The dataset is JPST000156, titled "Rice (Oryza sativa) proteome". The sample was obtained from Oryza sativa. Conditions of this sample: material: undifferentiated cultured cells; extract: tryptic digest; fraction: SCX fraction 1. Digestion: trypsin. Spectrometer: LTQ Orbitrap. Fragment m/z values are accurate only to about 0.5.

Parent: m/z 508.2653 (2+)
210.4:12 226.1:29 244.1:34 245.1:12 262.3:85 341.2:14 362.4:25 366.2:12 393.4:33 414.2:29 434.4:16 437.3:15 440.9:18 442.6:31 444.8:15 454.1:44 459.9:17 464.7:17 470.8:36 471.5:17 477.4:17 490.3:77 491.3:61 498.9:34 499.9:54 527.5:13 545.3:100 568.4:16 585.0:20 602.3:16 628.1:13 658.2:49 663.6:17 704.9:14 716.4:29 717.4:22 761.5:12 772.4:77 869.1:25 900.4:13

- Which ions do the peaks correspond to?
  414.2 (y4), 545.3 (y5), 658.2 (y6), 772.4 (y7), 900.4 (y8), 244.1 (b2), 602.3 (b5), 226.1 (b2-H2O), 341.2 (b3-NH3), 585.0 (b5-NH3), 498.9 (prec-H2O++)

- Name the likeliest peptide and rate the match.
  1) DQNIMPGIK: 99%

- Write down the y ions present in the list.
  y4, y5, y6, y7 and y8.